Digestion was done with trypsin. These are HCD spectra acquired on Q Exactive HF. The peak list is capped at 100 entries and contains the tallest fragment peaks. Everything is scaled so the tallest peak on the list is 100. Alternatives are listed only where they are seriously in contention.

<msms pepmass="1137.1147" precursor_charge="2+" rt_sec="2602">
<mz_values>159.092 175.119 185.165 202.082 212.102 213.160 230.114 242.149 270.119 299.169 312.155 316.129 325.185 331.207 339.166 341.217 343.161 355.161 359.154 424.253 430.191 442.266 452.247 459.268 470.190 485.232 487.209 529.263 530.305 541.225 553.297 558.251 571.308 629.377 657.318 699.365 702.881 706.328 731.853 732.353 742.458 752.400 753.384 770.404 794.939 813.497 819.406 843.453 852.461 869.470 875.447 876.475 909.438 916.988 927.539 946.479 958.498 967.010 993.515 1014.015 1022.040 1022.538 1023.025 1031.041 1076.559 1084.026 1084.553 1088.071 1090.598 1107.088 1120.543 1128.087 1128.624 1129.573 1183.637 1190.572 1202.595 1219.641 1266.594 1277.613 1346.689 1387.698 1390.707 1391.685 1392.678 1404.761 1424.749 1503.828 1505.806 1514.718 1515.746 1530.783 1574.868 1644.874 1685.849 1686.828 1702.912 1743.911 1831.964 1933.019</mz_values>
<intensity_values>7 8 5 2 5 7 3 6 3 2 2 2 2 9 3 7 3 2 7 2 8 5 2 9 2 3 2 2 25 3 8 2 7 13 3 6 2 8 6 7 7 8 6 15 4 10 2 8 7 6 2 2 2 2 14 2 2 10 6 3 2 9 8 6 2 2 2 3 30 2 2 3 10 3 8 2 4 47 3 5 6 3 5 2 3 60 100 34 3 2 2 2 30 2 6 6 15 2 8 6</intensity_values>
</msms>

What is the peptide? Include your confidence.
VLQTEQAVK(+57.02)EYNALVAQGVR [good]

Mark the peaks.
  175.119 y1
  185.165 a2
  212.102 internal QT-18
  213.160 b2
  230.114 internal QT
  242.149 internal LQ
  299.169 internal QAV
  331.207 y3
  341.217 b3
  359.154 internal QTE
  424.253 b4-18
  430.191 internal TEQA
  442.266 b4
  459.268 y4
  530.305 y5
  553.297 b5-18
  571.308 b5
  629.377 y6
  699.365 b6
  702.881 y12^2+
  742.458 y7
  752.400 b7-18
  753.384 b7-17
  770.404 b7
  813.497 y8
  843.453 y15-17^2+
  869.470 b8
  927.539 y9
  958.498 y17-17^2+
  967.010 y17^2+
  1022.040 y18-18^2+
  1022.538 y18-17^2+
  1031.041 y18^2+
  1090.598 y10
  1183.637 b10
  1219.641 y11
  1346.689 b11
  1404.761 y12
  1503.828 y13
  1574.868 y14
  1644.874 b14
  1702.912 y15
  1743.911 b15
  1831.964 y16
  1933.019 y17